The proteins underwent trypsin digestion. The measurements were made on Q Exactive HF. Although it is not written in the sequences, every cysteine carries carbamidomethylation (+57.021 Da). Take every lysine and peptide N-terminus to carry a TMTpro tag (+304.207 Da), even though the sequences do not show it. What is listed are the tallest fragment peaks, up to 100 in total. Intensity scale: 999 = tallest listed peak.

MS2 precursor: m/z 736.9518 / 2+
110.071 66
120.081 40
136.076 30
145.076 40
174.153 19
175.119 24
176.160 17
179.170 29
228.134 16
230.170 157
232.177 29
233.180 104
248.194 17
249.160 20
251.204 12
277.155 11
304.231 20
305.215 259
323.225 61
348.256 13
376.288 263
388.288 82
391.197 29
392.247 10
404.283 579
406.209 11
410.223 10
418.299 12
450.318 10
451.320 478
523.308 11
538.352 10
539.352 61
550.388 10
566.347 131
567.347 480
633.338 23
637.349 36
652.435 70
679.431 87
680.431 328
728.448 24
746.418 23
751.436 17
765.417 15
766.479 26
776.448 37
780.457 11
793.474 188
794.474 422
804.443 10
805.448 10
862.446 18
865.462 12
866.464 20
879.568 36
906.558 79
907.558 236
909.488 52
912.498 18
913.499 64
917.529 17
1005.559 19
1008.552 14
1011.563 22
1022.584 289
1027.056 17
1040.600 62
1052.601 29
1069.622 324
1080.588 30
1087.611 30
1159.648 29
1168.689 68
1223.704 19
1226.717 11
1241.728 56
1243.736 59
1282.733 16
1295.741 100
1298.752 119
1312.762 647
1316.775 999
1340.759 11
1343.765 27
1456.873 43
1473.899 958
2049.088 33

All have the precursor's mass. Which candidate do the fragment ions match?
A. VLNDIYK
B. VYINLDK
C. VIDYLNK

B, namely VYINLDK.

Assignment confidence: near certain, 99%
Explained peaks: 136.076 [immonium Y] | 228.134 [internal IN] | 249.160 [internal YI-CO] | 277.155 [internal YI] | 305.215 [tag ion] | 376.288 [a1] | 391.197 [internal YIN] | 404.283 [b1] | 451.320 [y1] | 539.352 [a2] | 566.347 [y2] | 567.347 [b2] | 652.435 [a3] | 679.431 [y3] | 680.431 [b3] | 766.479 [a4] | 793.474 [y4] | 794.474 [b4] | 879.568 [a5] | 906.558 [y5] | 907.558 [b5] | 1005.559 [b6-NH3] | 1022.584 [b6] | 1052.601 [y6-NH3] | 1069.622 [y6]